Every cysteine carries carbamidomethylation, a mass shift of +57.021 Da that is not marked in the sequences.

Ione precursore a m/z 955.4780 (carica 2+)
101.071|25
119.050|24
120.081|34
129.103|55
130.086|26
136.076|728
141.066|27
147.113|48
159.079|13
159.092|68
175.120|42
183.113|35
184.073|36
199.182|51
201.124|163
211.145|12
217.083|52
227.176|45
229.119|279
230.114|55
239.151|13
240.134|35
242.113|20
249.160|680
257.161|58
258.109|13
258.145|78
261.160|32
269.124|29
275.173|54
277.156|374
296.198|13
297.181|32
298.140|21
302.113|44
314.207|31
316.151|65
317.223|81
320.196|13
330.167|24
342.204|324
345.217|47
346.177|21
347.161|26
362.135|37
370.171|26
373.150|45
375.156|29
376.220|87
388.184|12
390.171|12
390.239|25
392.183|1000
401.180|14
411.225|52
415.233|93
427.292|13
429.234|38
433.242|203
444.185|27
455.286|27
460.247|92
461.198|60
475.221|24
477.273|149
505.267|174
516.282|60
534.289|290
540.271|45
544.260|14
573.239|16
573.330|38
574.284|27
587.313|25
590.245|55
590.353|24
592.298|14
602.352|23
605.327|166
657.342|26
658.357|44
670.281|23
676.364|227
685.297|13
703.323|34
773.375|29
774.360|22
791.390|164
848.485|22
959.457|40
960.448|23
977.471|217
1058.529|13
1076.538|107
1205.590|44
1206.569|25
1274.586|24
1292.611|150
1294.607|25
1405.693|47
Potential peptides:
#1 YIDLLSEVWDAATGTQK (confidence 0.99)
Mods: none | Formula: C86H132N20O29 | Explained intensity: 83% | Bonds covered: 15 of 16 | From protein: Leucine--tRNA ligase, cytoplasmic (leu-6, P10857) | Residues: 995-1011 | Protein's organism: Neurospora crassa
Identified fragments: 101.071: imm. Q, 129.103: y1-H2O+, 130.086: y1-NH3+, 136.076: imm. Y, 147.113: y1+, 159.092: imm. W, 183.113: int(LS-H2O), 199.182: int(LL-CO), 201.124: int(LS), 217.083: int(SE), 227.176: int(LL), 229.119: int(ID), 230.114: int(TQ), 249.160: a2+, 257.161: y2-H2O+, 258.109: int(DAA), 258.145: y2-NH3+, 275.173: y2+, 277.156: b2+, 296.198: int(LLS-H2O), 298.140: int(SEV-H2O), 302.113: int(WD), 314.207: int(LLS), 316.151: int(SEV), 330.167: int(LSE), 342.204: int(IDL), 373.150: int(WDA), 376.220: y3+, 388.184: int(TGTQ), 392.183: b3+, 401.180: int(VWD), 415.233: y4-H2O+, 429.234: int(DLLS), 433.242: y4+, 455.286: int(IDLL), 477.273: a4+, 505.267: b4+, 516.282: y5-H2O+, 534.289: y5+, 587.313: y6-H2O+, 605.327: y6+, 658.357: y7-H2O+, 676.364: y7+, 773.375: y8-H2O+, 774.360: y8-NH3+, 791.390: y8+, 959.457: y9-H2O+, 960.448: y9-NH3+, 977.471: y9+, 1058.529: y10-H2O+, 1076.538: y10+, 1205.590: y11+, 1292.611: y12+, 1405.693: y13+

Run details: Source species: Neurospora crassa. Experimental condition: strain: FGSC 2489; genotype: wild type; medium: Vogel's salts, pre-grown on 2% sucrose; treatment: cellobiose; dose: 0.5%; time: 2 minute. The digesting enzyme was trypsin. Spectrometer: Q Exactive.